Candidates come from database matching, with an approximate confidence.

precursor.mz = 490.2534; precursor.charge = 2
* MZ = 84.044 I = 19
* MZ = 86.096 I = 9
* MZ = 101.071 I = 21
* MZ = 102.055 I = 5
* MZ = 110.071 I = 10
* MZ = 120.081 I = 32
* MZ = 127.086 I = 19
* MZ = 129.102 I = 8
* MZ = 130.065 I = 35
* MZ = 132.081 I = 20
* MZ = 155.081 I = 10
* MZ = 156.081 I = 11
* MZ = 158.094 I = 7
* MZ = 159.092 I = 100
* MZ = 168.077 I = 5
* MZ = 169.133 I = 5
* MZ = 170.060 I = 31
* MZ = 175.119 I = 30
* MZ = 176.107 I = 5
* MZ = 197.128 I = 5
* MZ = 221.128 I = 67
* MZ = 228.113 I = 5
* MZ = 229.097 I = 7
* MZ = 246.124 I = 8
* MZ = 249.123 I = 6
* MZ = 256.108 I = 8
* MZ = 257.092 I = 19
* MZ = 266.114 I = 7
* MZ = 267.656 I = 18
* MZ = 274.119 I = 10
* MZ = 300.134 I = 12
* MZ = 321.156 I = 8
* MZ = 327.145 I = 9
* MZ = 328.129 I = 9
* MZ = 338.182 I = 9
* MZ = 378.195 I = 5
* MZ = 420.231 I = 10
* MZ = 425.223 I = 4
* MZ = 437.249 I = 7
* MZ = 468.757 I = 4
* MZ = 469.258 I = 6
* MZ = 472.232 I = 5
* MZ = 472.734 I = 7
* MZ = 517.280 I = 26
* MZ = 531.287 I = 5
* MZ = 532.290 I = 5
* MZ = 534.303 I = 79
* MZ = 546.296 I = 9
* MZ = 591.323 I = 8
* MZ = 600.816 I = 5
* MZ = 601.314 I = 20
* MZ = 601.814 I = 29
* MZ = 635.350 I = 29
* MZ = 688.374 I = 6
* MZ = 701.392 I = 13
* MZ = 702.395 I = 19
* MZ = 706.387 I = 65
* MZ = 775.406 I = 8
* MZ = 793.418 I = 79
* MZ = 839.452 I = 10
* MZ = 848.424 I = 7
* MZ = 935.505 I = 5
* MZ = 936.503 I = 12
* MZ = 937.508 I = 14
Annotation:
y1 +R: 175.119
y2 +Y: 338.182
y3 +V: 437.249
y4 +P: 534.303
y4^2: 267.656
y5 +T: 635.350
y6 +A: 706.387
y7 +S: 793.418
b2 +WS: 274.119
y1-NH3: 158.094
y2-NH3: 321.156
y4-NH3: 517.280
y6-H2O: 688.374
y7-H2O: 775.406
b2-H2O: 256.108
b3-H2O: 327.145
a2: 246.124
internal PV-CO: 169.133
internal PV: 197.128
imm W: 159.092
Peptide call: WSATPVYR
Match confidence: high, 99%
Error: -0.1 ppm
Share of listed intensity explained: 47%
Cleavages seen: 7 of 7
Observed mass: 978.492 Da
Residues the ladder does not order: none

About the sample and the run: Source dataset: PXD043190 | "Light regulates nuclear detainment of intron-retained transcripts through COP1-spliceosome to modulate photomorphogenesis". Sample origin: Arabidopsis thaliana. Sample conditions: genotype: DCS3 overexpression (HA tag); treatment: immunoprecipitation bait DCS3 (HA tag). Digest: trypsin. Setup: Orbitrap Fusion, HCD.